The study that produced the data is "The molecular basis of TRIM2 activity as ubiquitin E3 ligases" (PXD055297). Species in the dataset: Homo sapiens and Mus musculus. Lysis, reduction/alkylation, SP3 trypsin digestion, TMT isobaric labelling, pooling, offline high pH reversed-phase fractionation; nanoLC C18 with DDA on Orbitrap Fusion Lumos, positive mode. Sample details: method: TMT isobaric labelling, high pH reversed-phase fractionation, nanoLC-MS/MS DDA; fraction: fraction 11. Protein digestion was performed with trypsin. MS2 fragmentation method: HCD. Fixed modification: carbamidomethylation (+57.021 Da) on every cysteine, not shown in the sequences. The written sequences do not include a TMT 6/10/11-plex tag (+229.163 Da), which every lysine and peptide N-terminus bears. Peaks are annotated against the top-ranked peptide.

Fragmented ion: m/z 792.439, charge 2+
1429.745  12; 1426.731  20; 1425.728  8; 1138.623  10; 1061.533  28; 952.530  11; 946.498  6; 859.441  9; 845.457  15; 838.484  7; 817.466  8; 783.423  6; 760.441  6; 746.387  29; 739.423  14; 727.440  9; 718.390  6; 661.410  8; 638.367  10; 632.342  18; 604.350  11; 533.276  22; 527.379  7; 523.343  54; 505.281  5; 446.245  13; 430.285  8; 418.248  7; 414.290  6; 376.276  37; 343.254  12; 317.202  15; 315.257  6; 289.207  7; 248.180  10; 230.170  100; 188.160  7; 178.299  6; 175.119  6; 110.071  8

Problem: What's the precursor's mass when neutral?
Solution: 1582.863 Da, from (m/z − 1.00728) × 2.

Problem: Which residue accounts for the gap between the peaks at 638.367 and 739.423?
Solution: The gap comes to 101.056. The residue that fits is threonine (T), residue mass 101.048.

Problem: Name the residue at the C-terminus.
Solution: K (lysine).

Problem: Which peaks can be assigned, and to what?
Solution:
230.170 cleaved tag
289.207 a1
317.202 b1
376.276 y1
418.248 a2
446.245 b2
505.281 a3
523.343 y2
533.276 b3
604.350 a4
632.342 b4
638.367 y3
718.390 a5
739.423 y4
746.387 b5
783.423 p-18^2
817.466 a6
838.484 y5
845.457 b6
946.498 b7
952.530 y6
1061.533 b8
1138.623 y8

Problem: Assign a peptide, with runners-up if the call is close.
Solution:
- SESVNVTDFK (99%)